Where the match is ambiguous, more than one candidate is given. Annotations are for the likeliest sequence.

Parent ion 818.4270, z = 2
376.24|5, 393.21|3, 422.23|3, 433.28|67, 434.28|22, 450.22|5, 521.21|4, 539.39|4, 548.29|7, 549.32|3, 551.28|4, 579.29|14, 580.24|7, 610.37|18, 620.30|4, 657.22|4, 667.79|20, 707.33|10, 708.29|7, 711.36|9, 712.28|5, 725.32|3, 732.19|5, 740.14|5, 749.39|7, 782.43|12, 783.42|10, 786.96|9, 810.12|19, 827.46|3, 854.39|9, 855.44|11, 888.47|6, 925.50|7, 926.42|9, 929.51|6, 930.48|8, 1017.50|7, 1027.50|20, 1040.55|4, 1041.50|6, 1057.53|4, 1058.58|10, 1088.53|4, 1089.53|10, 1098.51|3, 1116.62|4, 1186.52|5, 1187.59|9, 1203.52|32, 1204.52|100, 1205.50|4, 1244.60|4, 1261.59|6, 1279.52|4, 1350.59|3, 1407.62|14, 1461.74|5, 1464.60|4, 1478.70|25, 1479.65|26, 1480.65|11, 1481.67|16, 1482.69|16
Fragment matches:
- y1+, 376.24
- a2+, 422.23
- y2+, 433.28
- y2+ isotope, 434.28
- b2+, 450.22
- y3+, 548.29
- y3+ isotope, 549.32
- a3+, 551.28
- b3+, 579.29
- b4+, 707.33
- y4+, 711.36
- y4+ isotope, 712.28
- y5+, 782.43
- b5+, 854.39
- b6+, 925.50
- y6+, 929.51
- y7-NH3+, 1040.55
- y7+, 1057.53
- b7+, 1088.53
- b8+, 1203.52
Best match: [+229.1629]-GYEQFAYDGK[+229.1629]
Probability: 0.99
PTMs: a TMT 6/10/11-plex tag on the N-terminus and a TMT 6/10/11-plex tag on K10
Calculated monoisotopic mass: 1634.8346 Da
Mass error: +3.0 ppm
Matched intensity: 33%
Protein: HLA class I histocompatibility antigen, alpha chain E (HLA-E, P13747)
Taxon: Homo sapiens
Stretches of unproven order: G1-Y2

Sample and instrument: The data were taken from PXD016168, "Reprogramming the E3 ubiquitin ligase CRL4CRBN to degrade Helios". Species sampled: Homo sapiens. Recorded for this sample: run type: fraction series; strain: Jurkat; material: cells; health: T-cell acute lymphoblastic leukemia cell line; time: 4 hours; tmt channels: vehicle (DMSO) x3, ALV1 1 µM, ALV2 1 µM; fraction: 2. Protease for the digest: trypsin. Spectra were acquired by CID fragmentation; the instrument was Orbitrap Fusion Lumos. Fragment m/z values are accurate only to about 0.5.